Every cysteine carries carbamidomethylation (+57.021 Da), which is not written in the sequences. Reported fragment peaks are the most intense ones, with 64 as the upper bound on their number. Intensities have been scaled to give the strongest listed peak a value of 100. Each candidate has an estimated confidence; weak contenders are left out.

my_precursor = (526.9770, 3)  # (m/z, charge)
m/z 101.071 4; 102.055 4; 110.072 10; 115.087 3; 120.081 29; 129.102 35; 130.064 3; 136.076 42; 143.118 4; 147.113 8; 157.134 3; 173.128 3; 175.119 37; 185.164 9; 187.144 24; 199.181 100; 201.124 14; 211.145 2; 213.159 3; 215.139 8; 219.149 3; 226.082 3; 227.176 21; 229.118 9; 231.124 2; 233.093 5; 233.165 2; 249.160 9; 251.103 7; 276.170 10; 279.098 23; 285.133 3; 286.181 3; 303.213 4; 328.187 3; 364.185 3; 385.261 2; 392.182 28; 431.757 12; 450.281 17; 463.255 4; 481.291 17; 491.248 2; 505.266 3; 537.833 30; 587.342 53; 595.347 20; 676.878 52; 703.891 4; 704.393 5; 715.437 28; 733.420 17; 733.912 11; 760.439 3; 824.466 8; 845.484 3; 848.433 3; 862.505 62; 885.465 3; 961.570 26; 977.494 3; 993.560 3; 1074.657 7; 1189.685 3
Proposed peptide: LLYDIVFKHFKR
Confidence: 99%
Modifications: none; Elemental formula: C78H119N19O16; Error: +0.6 ppm; Explained intensity: 80%; Protein match: Nuclear autoantigen Sp-100 (SP100, P23497); Position in protein: 48-59; Observed mass: 1577.909 Da; Residues whose order the peaks leave open: none
Fragment assignments: 175.119 -> y1+, 303.213 -> y2+, 450.281 -> y3+, 587.342 -> y4+, 715.437 -> y5+, 862.505 -> y6+, 431.757 -> y6++, 961.570 -> y7+, 481.291 -> y7++, 1074.657 -> y8+, 537.833 -> y8++, 1189.685 -> y9+, 595.347 -> y9++, 676.878 -> y10++, 733.420 -> y11++, 227.176 -> b2+, 505.266 -> b4+, 845.484 -> y6-NH3+, 199.181 -> a2+, 185.164 -> int(IV-CO), 201.124 -> int(DI-CO), 213.159 -> int(IV), 229.118 -> int(DI), 251.103 -> int(YD-CO), 276.170 -> int(FK), 279.098 -> int(YD), 285.133 -> int(HF), 328.187 -> int(DIV), 392.182 -> int(LYD), 491.248 -> int(YDIV), 110.072 -> immonium H, 120.081 -> immonium F, 136.076 -> immonium Y

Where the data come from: Sample: Homo sapiens. The protein sample was treated with trypsin for digestion. The fragmentation method was HCD.